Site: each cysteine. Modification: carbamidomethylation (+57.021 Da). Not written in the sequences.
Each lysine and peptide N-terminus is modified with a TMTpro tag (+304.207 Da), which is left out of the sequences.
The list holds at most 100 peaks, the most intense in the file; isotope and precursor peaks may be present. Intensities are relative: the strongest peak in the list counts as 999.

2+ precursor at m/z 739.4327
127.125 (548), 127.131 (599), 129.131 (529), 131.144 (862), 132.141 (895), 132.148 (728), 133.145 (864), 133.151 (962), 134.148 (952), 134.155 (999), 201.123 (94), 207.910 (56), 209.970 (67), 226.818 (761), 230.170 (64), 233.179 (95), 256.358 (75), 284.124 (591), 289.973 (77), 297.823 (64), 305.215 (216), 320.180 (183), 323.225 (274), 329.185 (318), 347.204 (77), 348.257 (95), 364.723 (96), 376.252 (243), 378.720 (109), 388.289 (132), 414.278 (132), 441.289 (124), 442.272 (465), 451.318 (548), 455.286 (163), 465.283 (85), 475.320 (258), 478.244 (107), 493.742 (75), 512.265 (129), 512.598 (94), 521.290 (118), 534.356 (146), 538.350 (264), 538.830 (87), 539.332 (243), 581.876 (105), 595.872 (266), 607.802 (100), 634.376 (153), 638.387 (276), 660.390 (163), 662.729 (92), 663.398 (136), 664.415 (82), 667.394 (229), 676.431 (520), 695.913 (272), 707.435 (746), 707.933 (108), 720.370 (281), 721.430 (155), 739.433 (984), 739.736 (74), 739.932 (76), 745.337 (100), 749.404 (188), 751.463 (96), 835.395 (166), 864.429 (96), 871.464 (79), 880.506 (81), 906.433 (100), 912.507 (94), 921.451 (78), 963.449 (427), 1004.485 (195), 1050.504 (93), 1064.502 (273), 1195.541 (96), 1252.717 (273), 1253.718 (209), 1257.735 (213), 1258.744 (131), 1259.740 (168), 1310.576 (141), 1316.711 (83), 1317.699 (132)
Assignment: AVYLEM(+15.99)K - probable, 90%
Modifications: oxidation on M6
Explained intensity: 52%
Species: Bdellovibrio bacteriovorus
Measured neutral mass: 1476.851 Da
Stretches of unproven order: none
Marked peaks: 127.13 (tag reporter), 127.13 (tag reporter), 129.13 (tag reporter), 131.14 (tag reporter), 132.14 (tag reporter), 132.15 (tag reporter), 133.15 (tag reporter), 133.15 (tag reporter), 134.15 (tag reporter), 134.16 (tag reporter), 305.22 (cleaved tag), 348.26 (a1), 376.25 (b1), 451.32 (y1), 475.32 (b2), 534.36 (y2-CH4SO), 638.39 (b3), 663.40 (y3-CH4SO), 707.44 (parent-CH4SO++), 707.93 (parent-CH4SO++ isotope), 739.43 (parent++), 739.93 (parent++ isotope), 751.46 (b4), 880.51 (b5)

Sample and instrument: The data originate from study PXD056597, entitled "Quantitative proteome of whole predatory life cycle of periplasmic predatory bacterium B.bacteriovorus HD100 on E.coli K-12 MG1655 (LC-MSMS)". This one is from Bdellovibrio bacteriovorus HD100. Sample details: strain: HD100 and K-12 MG1655; material: cell pellet; genotype: wild type; medium: Ca/HEPES buffer. The protease used was trypsin. The data come from Orbitrap Fusion Lumos.